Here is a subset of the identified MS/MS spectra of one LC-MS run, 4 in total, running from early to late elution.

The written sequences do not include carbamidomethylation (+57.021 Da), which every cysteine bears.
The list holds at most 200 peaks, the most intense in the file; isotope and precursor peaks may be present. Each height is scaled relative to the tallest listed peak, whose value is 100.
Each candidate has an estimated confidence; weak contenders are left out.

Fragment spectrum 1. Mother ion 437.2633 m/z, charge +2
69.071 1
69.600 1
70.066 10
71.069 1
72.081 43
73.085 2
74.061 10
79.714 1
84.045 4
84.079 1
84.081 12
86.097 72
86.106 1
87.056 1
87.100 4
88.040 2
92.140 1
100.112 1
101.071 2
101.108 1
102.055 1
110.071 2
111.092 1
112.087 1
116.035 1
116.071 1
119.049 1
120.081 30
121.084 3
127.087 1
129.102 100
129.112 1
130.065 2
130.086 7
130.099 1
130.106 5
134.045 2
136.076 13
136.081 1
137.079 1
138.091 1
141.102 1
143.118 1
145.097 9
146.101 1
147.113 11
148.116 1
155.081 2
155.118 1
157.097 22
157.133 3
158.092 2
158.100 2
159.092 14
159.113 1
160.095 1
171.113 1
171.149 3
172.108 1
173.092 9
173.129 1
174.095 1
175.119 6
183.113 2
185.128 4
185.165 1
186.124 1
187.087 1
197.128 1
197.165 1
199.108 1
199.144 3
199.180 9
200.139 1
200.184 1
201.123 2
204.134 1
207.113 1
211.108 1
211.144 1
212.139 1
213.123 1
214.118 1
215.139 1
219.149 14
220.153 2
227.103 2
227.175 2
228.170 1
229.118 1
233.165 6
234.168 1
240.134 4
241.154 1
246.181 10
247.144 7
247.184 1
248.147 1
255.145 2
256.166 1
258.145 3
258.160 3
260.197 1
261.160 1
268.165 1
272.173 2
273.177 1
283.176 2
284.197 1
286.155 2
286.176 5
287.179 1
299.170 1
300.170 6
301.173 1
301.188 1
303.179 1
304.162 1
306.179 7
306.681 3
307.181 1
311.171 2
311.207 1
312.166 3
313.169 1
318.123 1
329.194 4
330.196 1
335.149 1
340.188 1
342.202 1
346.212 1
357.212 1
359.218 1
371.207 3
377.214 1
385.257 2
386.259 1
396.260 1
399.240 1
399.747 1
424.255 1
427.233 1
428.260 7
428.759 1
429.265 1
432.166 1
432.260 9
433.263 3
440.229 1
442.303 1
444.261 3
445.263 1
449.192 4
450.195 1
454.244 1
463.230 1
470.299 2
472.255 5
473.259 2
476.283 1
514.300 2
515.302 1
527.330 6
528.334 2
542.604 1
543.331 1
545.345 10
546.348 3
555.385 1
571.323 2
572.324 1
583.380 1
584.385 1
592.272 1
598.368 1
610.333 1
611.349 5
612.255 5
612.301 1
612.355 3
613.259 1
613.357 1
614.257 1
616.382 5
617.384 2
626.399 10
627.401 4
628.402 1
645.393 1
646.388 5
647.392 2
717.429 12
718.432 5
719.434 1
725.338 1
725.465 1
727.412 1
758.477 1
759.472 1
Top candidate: GVTALWVK [very strong]
PTMs: none | Formula: C42H68N10O10 | Cleavages seen: 6 of 7
Peak identities:
mz,ion
72.081,immonium V
73.085,immonium V iso1
74.061,immonium T
84.081,immonium K-NH3
86.097,immonium L/I
87.100,immonium L/I iso1
101.108,immonium K
129.102,a2
130.086,y1-NH3
145.097,internal-TA-CO
146.101,internal-TA-CO iso1
147.113,y1
148.116,y1 iso1
155.081,internal-TA-H2O
157.097,b2
157.133,internal-AL-CO
158.100,b2 iso1
159.092,immonium W
160.095,immonium W iso1
173.092,internal-TA
173.129,internal-VT-CO
174.095,internal-TA iso1
183.113,internal-VT-H2O
185.128,internal-AL
201.123,internal-VT
228.170,y2-H2O
240.134,b3-H2O
246.181,y2
247.184,y2 iso1
258.145,b3
258.160,internal-WV-CO
268.165,internal-TAL-H2O
272.173,internal-LW-CO
273.177,internal-LW-CO iso1
286.155,internal-WV
286.176,internal-TAL
287.179,internal-TAL iso1
300.170,internal-LW
301.173,internal-LW iso1
311.171,b4-H2O
359.218,y6++
371.207,internal-ALW
399.240,internal-LWV
399.747,y7-H2O++
424.255,b5-H2O
428.260,precursor-H2O++
428.759,precursor-H2O++ iso1
432.260,y3
433.263,y3 iso1
472.255,internal-TALW
473.259,internal-TALW iso1
527.330,y4-H2O
528.334,y4-H2O iso1
545.345,y4
546.348,y4 iso1
610.333,b6-H2O
616.382,y5
617.384,y5 iso1
717.429,y6
718.432,y6 iso1
719.434,y6 iso2
727.412,b7
Probably co-isolated: LLGLVTTR (2+, m/z 436.78): y1 175.119, b2 227.175, b3 284.197, y3 377.214, y4 476.283, y6 646.388, y7 759.472

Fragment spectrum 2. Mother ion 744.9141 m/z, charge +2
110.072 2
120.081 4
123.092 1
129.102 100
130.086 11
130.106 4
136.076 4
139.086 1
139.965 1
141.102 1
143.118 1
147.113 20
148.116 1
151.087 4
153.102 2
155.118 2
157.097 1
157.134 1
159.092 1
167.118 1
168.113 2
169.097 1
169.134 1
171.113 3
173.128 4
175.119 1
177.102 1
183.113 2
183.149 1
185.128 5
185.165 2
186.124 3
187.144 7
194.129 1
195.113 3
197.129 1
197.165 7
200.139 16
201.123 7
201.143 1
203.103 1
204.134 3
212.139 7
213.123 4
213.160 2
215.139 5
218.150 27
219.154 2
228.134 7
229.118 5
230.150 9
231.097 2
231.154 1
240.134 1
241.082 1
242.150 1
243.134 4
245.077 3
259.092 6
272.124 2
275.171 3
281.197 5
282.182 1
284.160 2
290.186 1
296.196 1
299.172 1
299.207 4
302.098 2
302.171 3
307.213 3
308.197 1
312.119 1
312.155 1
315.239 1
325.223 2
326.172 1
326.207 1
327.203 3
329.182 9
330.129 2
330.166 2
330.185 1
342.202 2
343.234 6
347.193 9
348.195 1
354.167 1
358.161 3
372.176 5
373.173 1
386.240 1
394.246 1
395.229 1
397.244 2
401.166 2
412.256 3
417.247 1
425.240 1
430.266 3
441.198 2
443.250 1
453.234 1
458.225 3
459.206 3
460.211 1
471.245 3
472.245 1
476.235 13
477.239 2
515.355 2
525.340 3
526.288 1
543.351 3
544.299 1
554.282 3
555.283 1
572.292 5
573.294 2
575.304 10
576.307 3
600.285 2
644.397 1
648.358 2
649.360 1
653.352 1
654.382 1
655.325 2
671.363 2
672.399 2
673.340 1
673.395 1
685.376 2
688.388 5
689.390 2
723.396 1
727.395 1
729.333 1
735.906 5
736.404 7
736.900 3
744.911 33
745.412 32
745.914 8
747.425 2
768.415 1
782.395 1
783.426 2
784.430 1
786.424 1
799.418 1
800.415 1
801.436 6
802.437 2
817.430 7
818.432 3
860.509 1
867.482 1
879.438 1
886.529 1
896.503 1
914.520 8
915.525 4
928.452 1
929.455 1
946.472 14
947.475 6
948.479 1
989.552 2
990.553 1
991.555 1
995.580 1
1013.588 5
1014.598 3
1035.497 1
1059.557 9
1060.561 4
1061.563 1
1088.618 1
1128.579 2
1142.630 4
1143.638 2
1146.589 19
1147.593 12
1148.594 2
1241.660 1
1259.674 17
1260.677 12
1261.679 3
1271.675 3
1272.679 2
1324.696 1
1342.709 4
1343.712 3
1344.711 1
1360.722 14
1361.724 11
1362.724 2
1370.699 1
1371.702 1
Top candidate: KTLSLEEIVEEAK [very strong]
PTMs: none | Formula: C65H113N15O24 | Cleavages seen: 12 of 12
Peak identities:
mz,ion
129.102,y1-H2O
130.086,y1-NH3
130.106,y1-H2O iso1
147.113,y1
148.116,y1 iso1
185.165,internal-IV-CO
187.144,internal-TL-CO
197.129,internal-TL-H2O
200.139,y2-H2O
201.123,y2-NH3
201.143,y2-H2O iso1
212.139,b2-H2O
213.123,b2-NH3
213.160,internal-IV
215.139,internal-TL
218.150,y2
219.154,y2 iso1
229.118,internal-VE
230.150,b2
231.097,internal-EE-CO
231.154,b2 iso1
241.082,internal-EE-H2O
243.134,internal-LE
259.092,internal-EE
284.160,internal-TLS-H2O
302.171,internal-TLS
312.119,internal-EEA-H2O
315.239,a3
325.223,b3-H2O
326.207,b3-NH3
329.182,y3-H2O
330.129,internal-EEA
330.166,y3-NH3
330.185,y3-H2O iso1
342.202,internal-EIV
343.234,b3
347.193,y3
348.195,y3 iso1
354.167,internal-LEE-H2O
358.161,internal-VEE
372.176,internal-LEE
412.256,b4-H2O
430.266,b4
443.250,internal-LSLE
458.225,y4-H2O
459.206,y4-NH3
460.211,y4-NH3 iso1
471.245,internal-EEIV
472.245,internal-EEIV iso1
476.235,y4
477.239,y4 iso1
515.355,a5
525.340,b5-H2O
543.351,b5
575.304,y5
576.307,y5 iso1
644.397,a6
654.382,b6-H2O
671.363,y6-NH3
672.399,b6
688.388,y6
689.390,y6 iso1
735.906,precursor-H2O++
736.404,precursor-NH3++
736.900,precursor-NH3++ iso1
744.911,precursor++
745.412,precursor++ iso1
745.914,precursor++ iso2
783.426,b7-H2O
784.430,b7-H2O iso1
799.418,y7-H2O
800.415,y7-H2O iso1
801.436,b7
802.437,b7 iso1
817.430,y7
818.432,y7 iso1
886.529,a8
896.503,b8-H2O
914.520,b8
915.525,b8 iso1
929.455,y8-NH3
946.472,y8
947.475,y8 iso1
948.479,y8 iso2
995.580,b9-H2O
1013.588,b9
1014.598,b9 iso1
1059.557,y9
1060.561,y9 iso1
1061.563,y9 iso2
1128.579,y10-H2O
1142.630,b10
1143.638,b10 iso1
1146.589,y10
1147.593,y10 iso1
1148.594,y10 iso2
1241.660,y11-H2O
1259.674,y11
1260.677,y11 iso1
1261.679,y11 iso2
1271.675,b11
1272.679,b11 iso1
1324.696,b12-H2O
1342.709,b12
1343.712,b12 iso1
1344.711,b12 iso2
1360.722,y12
1361.724,y12 iso1
1362.724,y12 iso2

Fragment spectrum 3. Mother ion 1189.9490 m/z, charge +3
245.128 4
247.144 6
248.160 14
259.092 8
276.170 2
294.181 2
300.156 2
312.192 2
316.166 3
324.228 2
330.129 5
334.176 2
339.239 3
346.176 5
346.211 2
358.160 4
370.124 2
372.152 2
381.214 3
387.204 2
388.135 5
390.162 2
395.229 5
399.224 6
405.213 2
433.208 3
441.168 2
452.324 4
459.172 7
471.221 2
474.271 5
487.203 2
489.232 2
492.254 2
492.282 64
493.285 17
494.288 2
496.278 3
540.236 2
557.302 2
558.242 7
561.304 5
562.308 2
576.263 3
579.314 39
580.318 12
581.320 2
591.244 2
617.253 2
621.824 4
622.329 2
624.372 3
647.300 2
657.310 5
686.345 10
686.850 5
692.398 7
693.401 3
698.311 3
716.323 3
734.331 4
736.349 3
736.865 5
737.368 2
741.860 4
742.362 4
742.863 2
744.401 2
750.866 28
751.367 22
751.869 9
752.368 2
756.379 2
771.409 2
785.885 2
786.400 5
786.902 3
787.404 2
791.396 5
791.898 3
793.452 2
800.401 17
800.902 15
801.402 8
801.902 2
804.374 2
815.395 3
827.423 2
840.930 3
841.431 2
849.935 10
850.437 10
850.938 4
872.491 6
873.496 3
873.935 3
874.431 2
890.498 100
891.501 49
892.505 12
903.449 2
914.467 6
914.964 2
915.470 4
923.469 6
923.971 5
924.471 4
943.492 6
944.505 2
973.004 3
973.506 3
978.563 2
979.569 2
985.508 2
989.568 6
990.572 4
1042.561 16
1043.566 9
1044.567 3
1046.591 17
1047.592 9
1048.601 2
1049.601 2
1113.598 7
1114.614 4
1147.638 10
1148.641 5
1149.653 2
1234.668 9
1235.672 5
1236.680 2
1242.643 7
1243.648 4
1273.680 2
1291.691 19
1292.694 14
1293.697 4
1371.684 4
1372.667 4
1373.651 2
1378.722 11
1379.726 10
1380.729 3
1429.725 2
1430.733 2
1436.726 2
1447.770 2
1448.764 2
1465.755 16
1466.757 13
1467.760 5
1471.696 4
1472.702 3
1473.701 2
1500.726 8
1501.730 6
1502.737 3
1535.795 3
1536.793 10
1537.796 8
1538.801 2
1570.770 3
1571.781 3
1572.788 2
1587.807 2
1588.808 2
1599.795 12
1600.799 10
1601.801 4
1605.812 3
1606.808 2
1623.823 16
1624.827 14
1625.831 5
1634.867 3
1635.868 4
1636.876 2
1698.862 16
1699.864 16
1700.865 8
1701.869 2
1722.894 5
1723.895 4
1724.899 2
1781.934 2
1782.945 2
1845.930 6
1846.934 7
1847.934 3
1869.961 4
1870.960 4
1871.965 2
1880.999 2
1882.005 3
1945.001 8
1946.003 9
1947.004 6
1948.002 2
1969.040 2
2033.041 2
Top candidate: KPLLGDM[Oxidation]TAVAEEEVVFVSASSGSTGVPTLSPFTK [very strong]
PTMs: oxidation on M7 | Formula: C158H255N37O54S | Cleavages seen: 29 of 34
Peak identities:
mz,ion
245.128,internal-PF
247.144,internal-VF
248.160,y2
259.092,internal-EE
294.181,internal-PTL-H2O
300.156,internal-VAE
312.192,internal-PTL
316.166,internal-FVS-H2O
324.228,internal-PLL
330.129,internal-AEE
334.176,internal-FVS
339.239,b3
346.176,internal-PFT
346.211,internal-VVF
358.160,internal-EEV
370.124,internal-EEE-H2O
388.135,internal-EEE
395.229,y3
399.224,internal-LLGD
405.213,internal-FVSA
433.208,internal-SPFT
452.324,b4
459.172,internal-AEEE
474.271,y4-H2O
487.203,internal-EEEV
492.282,y4
493.285,y4 iso1
494.288,y4 iso2
496.278,internal-PLLGD
557.302,b11++
561.304,y5-H2O
562.308,y5-H2O iso1
579.314,y5
580.318,y5 iso1
581.320,y5 iso2
621.824,b12++
622.329,b12++ iso1
624.372,b6
686.345,b13++
686.850,b13++ iso1
692.398,y6
693.401,y6 iso1
741.860,b14-H2O++
742.362,b14-H2O++ iso1
742.863,b14-H2O++ iso2
750.866,b14++
751.367,b14++ iso1
751.869,b14++ iso2
752.368,b14++ iso3
771.409,b7
791.396,b15-H2O++
791.898,b15-H2O++ iso1
793.452,y7
800.401,b15++
800.902,b15++ iso1
801.402,b15++ iso2
801.902,b15++ iso3
840.930,b16-H2O++
841.431,b16-H2O++ iso1
849.935,b16++
850.437,b16++ iso1
850.938,b16++ iso2
872.491,y8-H2O
873.496,y8-H2O iso1
890.498,y8
891.501,y8 iso1
892.505,y8 iso2
914.467,b17-H2O++
914.964,b17-H2O++ iso1
915.470,b17-H2O++ iso2
923.469,b17++
923.971,b17++ iso1
924.471,b17++ iso2
943.492,b9
973.004,b18++
973.506,b18++ iso1
978.563,b10-CH4SO
979.569,b10-CH4SO iso1
989.568,y9
990.572,y9 iso1
1042.561,b10
1043.566,b10 iso1
1044.567,b10 iso2
1046.591,y10
1047.592,y10 iso1
1048.601,y10 iso2
1049.601,b11-CH4SO
1113.598,b11
1147.638,y11
1148.641,y11 iso1
1149.653,y11 iso2
1234.668,y12
1235.672,y12 iso1
1236.680,y12 iso2
1242.643,b12
1243.648,b12 iso1
1273.680,y13-H2O
1291.691,y13
1292.694,y13 iso1
1293.697,y13 iso2
1371.684,b13
1378.722,y14
1379.726,y14 iso1
1380.729,y14 iso2
1436.726,b14-CH4SO
1465.755,y15
1466.757,y15 iso1
1467.760,y15 iso2
1500.726,b14
1501.730,b14 iso1
1502.737,b14 iso2
1535.795,b15-CH4SO
1536.793,y16
1537.796,y16 iso1
1538.801,y16 iso2
1599.795,b15
1600.799,b15 iso1
1601.801,b15 iso2
1605.812,y17-H2O
1606.808,y17-H2O iso1
1623.823,y17
1624.827,y17 iso1
1625.831,y17 iso2
1634.867,b16-CH4SO
1635.868,b16-CH4SO iso1
1636.876,b16-CH4SO iso2
1698.862,b16
1699.864,b16 iso1
1700.865,b16 iso2
1701.869,b16 iso3
1722.894,y18
1723.895,y18 iso1
1724.899,y18 iso2
1781.934,b17-CH4SO
1782.945,b17-CH4SO iso1
1845.930,b17
1846.934,b17 iso1
1847.934,b17 iso2
1869.961,y19
1870.960,y19 iso1
1871.965,y19 iso2
1880.999,b18-CH4SO
1882.005,b18-CH4SO iso1
1945.001,b18
1946.003,b18 iso1
1947.004,b18 iso2
1948.002,b18 iso3
1969.040,y20

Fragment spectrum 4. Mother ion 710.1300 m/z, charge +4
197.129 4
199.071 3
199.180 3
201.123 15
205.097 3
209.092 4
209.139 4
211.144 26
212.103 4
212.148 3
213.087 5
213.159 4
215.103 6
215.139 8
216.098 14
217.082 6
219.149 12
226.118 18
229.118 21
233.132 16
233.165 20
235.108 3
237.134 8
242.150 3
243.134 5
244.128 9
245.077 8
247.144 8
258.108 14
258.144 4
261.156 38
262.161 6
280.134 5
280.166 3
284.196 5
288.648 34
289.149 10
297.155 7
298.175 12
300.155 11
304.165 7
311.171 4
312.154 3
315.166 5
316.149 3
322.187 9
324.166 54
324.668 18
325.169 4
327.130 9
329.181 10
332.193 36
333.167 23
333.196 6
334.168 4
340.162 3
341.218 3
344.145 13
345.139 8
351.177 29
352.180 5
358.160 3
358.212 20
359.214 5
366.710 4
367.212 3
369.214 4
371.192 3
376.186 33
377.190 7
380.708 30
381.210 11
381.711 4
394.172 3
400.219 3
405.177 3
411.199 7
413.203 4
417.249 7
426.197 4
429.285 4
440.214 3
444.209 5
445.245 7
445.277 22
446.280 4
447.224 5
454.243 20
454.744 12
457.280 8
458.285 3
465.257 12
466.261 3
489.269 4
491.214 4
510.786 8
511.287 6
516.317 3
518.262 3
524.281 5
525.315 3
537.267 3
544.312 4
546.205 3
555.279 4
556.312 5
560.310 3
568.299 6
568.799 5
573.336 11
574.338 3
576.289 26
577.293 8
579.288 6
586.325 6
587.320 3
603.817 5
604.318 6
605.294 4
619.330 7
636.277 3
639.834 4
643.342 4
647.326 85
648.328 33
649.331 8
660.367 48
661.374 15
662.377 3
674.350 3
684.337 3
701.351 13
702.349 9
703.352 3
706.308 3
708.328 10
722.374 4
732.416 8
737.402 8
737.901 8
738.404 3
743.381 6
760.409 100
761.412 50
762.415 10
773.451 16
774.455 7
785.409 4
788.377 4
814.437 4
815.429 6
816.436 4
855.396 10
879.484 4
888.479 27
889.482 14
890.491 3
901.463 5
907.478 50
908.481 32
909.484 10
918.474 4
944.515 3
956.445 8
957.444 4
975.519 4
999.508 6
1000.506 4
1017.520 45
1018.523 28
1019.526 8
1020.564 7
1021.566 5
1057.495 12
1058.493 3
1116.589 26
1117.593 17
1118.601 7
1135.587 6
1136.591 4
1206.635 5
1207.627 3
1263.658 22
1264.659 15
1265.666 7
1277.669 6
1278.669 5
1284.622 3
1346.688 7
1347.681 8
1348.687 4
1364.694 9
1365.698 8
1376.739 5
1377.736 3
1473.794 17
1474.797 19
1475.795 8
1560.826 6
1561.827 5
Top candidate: HVNPQAIFIDAASPLFVEDISQIANK [very strong]
PTMs: none | Formula: C129H201N33O39 | Cleavages seen: 22 of 25
Peak identities:
mz,ion
201.123,internal-IS
209.139,a2
211.144,internal-PL
212.103,internal-NP
212.148,internal-PL iso1
216.098,internal-SQ
217.082,internal-ED-CO
219.149,internal-FV-CO
226.118,internal-PQ
229.118,internal-ID
237.134,b2
242.150,internal-QI
244.128,y2-NH3
245.077,internal-ED
247.144,internal-FV
258.108,internal-DAA
261.156,y2
262.161,y2 iso1
280.134,b5-NH3++
280.166,internal-SPL-H2O
288.648,b5++
289.149,b5++ iso1
297.155,internal-PQA
298.175,internal-SPL
300.155,internal-IDA
311.171,internal-VNP
315.166,y3-NH3
316.149,internal-DIS
324.166,b6++
324.668,b6++ iso1
325.169,b6++ iso2
329.181,internal-ISQ
332.193,y3
333.167,b3-H2O
333.196,y3 iso1
334.168,b3-H2O iso1
340.162,internal-NPQ
344.145,internal-VED
345.139,internal-DAAS
351.177,b3
352.180,b3 iso1
358.160,internal-EDI
358.212,internal-PLF
359.214,internal-PLF iso1
369.214,internal-ASPL
371.192,internal-IDAA
376.186,internal-FID
377.190,internal-FID iso1
380.708,b7++
381.210,b7++ iso1
381.711,b7++ iso2
400.219,internal-SQIA
411.199,internal-NPQA
444.209,internal-DISQ
445.245,internal-SPLF
445.277,y4
446.280,y4 iso1
447.224,internal-FIDA
454.243,b8++
454.744,b8++ iso1
457.280,internal-PLFV
458.285,internal-PLFV iso1
489.269,internal-IFID
491.214,internal-FVED
510.786,b9++
511.287,b9++ iso1
556.312,y5-NH3
568.299,b10++
568.799,b10++ iso1
573.336,y5
574.338,y5 iso1
576.289,b5
577.293,b5 iso1
586.325,internal-PLFVE
603.817,b11++
604.318,b11++ iso1
619.330,a6
643.342,y6-NH3
647.326,b6
648.328,b6 iso1
649.331,b6 iso2
660.367,y6
661.374,y6 iso1
662.377,y6 iso2
701.351,internal-PLFVED
702.349,internal-PLFVED iso1
703.352,internal-PLFVED iso2
722.374,b14-H2O++
732.416,a7
737.402,y13++
737.901,y13++ iso1
738.404,y13++ iso2
743.381,b7-NH3
760.409,b7
761.412,b7 iso1
762.415,b7 iso2
773.451,y7
774.455,y7 iso1
879.484,a8
888.479,y8
889.482,y8 iso1
890.491,y8 iso2
907.478,b8
908.481,b8 iso1
909.484,b8 iso2
999.508,y9-H2O
1000.506,y9-H2O iso1
1017.520,y9
1018.523,y9 iso1
1019.526,y9 iso2
1020.564,b9
1021.566,b9 iso1
1116.589,y10
1117.593,y10 iso1
1118.601,y10 iso2
1135.587,b10
1136.591,b10 iso1
1206.635,b11
1263.658,y11
1264.659,y11 iso1
1265.666,y11 iso2
1277.669,b12
1278.669,b12 iso1
1346.688,b13-H2O
1347.681,b13-NH3
1348.687,b13-NH3 iso1
1364.694,b13
1365.698,b13 iso1
1376.739,y12
1377.736,y12 iso1
1473.794,y13
1474.797,y13 iso1
1475.795,y13 iso2
1560.826,y14
1561.827,y14 iso1

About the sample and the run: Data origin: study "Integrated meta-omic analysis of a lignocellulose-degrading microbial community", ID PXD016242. A cellulose-degrading, methane-producing microbial consortium (SEM1b) enriched from a biogas reactor was grown on spruce cellulose and sampled over its life cycle at eight time points in triplicate flasks. Metaproteomics, with metatranscriptomics and metabolomics, was used to estimate absolute protein and RNA levels and protein-to-RNA ratios per population over time. Sample conditions: organism: SEM1b microbial consortium (Ruminiclostridium thermocellum, Coprothermobacter proteolyticus, Methanothermobacter thermautotrophicus and others); material: cells from culture; medium: spruce cellulose medium; time: 23 h. Protease for the digest: trypsin. These are HCD spectra acquired on Q Exactive.